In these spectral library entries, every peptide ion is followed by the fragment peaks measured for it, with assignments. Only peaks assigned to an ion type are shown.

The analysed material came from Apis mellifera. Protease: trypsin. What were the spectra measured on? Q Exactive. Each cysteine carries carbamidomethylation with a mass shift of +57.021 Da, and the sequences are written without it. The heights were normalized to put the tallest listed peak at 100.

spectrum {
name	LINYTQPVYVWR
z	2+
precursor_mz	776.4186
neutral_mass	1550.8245
"m/z","Abundance %","Annotation"
"136.075","13","Y immonium"
"169.133","9","PV-28 internal"
"175.119","23","y(1)"
"197.128","8","PV internal"
"199.181","29","a(2)"
"226.118","3","QP internal"
"227.176","22","b(2)"
"228.134","8","IN internal"
"250.119","13","NY-28 internal"
"278.112","8","NY internal"
"325.186","4","QPV internal"
"341.218","17","b(3)"
"360.190","3","PVY internal"
"460.264","7","y(3)"
"587.316","4","b(5)-18"
"623.321","3","y(4)"
"819.450","100","y(6)"
"929.493","12","b(8)"
"947.507","28","y(7)"
"1048.559","47","y(8)"
"1211.607","30","y(9)"
"1308.659","6","y(10)-17"
"1325.663","48","y(10)"
}
Assignment confidence: 0.99

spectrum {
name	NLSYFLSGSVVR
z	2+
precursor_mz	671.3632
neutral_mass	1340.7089
"m/z","Abundance %","Annotation"
"120.081","52","F immonium"
"136.075","52","Y immonium"
"175.119","49","y(1)"
"200.140","32","a(2)"
"228.135","27","b(2)"
"297.154","13","b(3)-18"
"298.139","9","b(3)-17"
"604.340","41","y(6)"
"717.422","19","y(7)"
"864.485","47","y(8)"
"1027.556","39","y(9)"
"1114.576","100","y(10)"
}
Assignment confidence: 0.99